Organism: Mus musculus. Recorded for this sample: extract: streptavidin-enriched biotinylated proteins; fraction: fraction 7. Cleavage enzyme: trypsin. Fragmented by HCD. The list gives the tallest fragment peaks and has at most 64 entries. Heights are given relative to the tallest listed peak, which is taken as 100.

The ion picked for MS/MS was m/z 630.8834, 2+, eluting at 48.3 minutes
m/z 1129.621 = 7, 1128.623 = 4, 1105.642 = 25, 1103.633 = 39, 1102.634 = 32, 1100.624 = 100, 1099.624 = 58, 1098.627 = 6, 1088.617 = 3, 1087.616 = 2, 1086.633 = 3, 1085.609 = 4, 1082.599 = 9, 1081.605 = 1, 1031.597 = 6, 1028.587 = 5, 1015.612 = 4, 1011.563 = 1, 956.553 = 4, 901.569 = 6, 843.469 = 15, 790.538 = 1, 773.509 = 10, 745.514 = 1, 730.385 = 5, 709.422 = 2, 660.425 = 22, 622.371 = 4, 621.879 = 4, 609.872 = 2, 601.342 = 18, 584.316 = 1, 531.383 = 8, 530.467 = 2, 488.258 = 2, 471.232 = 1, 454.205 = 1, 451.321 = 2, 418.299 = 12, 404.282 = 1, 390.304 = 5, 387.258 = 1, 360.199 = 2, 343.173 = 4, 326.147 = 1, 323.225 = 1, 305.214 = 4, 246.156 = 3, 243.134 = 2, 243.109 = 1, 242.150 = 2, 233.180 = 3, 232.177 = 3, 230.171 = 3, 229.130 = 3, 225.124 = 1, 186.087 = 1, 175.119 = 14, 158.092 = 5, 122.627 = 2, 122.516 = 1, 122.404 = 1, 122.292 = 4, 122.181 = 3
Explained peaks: 660.425 b3; 601.342 y5; 843.469 y7; 175.119 y1; 418.299 b1; 773.509 b4; 531.383 b2; 901.569 b5; 730.385 y6; 390.304 a1; 158.092 y1-NH3; 1015.612 b6; 305.214 cleaved tag; 621.879 p-H2O^2; 622.371 p-NH3^2; 343.173 y3-NH3; 246.156 y2; 229.130 y2-NH3; 488.258 y4; 360.199 y3; 584.316 y5-NH3; 471.232 y4-NH3; 745.514 a4
Peptide call: (+304.21)-LLELQNAR [99%]
Mods: a TMTpro tag on the N-terminus | Mass error: +0.0 ppm | Backbone bonds with an ion: 7 of 7 | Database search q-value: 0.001 | Taxon: Mus musculus | Residues the ladder does not order: none